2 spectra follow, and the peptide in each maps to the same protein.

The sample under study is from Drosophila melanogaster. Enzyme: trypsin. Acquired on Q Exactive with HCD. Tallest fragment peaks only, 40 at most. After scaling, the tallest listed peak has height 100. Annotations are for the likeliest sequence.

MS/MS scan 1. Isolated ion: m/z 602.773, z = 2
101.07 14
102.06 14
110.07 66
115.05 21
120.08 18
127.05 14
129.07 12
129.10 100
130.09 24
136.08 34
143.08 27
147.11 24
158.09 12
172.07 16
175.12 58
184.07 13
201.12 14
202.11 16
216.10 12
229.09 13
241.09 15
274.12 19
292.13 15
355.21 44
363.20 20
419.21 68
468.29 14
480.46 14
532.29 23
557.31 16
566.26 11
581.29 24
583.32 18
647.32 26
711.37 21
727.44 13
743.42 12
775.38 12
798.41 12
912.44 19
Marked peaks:
- 175.12: y(1) +R
- 419.21: y(3) +PM(+15.99)
- 532.29: y(4) +L
- 647.32: y(5) +D
- 775.38: y(6) +Q
- 115.05: b(2) +GG
- 172.07: b(3) +G
- 229.09: b(4) +G
- 158.09: y(1)-17
- 355.21: y(3)-64
- 468.29: y(4)-64
- 583.32: y(5)-64
- 711.37: y(6)-64
- 798.41: y(7)-64
- 101.07: imm. Q
Possible peptides:
1) GGGGGGSQDLPM(+15.99)R - 0.90
2) GGGGGGSQDLP(+15.99)MR - 0.10

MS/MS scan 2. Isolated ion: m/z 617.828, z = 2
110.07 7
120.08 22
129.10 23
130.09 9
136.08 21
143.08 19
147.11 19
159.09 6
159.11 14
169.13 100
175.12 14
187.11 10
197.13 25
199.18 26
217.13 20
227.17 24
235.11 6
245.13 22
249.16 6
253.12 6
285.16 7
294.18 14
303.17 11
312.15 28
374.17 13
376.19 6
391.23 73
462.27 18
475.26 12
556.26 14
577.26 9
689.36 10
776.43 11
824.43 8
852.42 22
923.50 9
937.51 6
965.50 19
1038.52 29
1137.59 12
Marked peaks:
- 147.11: y(1) +K
- 294.18: y(2) +F
- 391.23: y(3) +P
- 462.27: y(4) +A
- 776.43: y(7) +SNL
- 923.50: y(8) +F
- 1038.52: y(9) +D
- 1137.59: y(10) +V
- 197.13: b(2) +PV
- 312.15: b(3) +D
- 129.10: y(1)-18
- 130.09: y(1)-17
- 169.13: a(2)
- 217.13: int. PF-28
- 235.11: int. FS
- 245.13: int. PF
- 120.08: imm. F
Possible peptides:
1) PVDFSNLAPFK - 0.99

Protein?
ATP-dependent RNA helicase p62 (Rm62, P19109).

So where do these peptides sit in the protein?
GGGGGGSQDLPMR (220-232), PVDFSNLAPFK (233-243).

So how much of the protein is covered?
Out of 719 residues, 24; that is 3%.